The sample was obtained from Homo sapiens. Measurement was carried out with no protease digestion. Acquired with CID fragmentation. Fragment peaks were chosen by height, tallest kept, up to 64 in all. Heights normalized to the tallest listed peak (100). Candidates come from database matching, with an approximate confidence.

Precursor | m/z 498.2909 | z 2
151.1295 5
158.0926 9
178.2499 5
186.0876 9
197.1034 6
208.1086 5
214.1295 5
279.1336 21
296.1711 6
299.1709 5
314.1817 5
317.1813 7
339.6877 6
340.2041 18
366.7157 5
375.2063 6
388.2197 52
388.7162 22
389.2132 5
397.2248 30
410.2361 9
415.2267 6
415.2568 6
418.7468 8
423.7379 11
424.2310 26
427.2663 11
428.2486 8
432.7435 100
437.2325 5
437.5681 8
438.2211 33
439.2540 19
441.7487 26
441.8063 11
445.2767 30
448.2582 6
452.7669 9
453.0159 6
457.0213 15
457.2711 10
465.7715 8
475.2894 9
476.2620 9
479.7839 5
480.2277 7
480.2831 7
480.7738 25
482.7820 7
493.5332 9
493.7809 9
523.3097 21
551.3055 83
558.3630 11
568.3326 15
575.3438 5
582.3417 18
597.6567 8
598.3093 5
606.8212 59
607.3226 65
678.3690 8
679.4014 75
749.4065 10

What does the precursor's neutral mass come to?
Neutral mass: 994.567 Da; formula: (m/z − 1.00728) × 2.

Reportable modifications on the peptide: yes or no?
Negative.

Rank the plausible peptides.
GRSHIKNAL
Posterior probability: 99%
Other contenders: none found

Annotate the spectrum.
317.1813 y3
445.2767 y4
558.3630 y5
214.1295 b2
438.2211 b4
551.3055 b5
679.4014 b6
340.2041 b6^2
397.2248 b7^2
432.7435 b8^2
299.1709 y3-H2O
427.2663 y4-H2O
428.2486 y4-NH3
197.1034 b2-NH3
388.2197 b7-H2O^2
388.7162 b7-NH3^2
423.7379 b8-H2O^2
424.2310 b8-NH3^2
523.3097 a5
158.0926 internal-NA-CO
186.0876 internal-NA
314.1817 internal-KNA

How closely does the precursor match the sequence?
Theoretical m/z 498.2909; mass error 0.0 ppm.

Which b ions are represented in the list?
b2, b4, b5, b6, b7 and b8.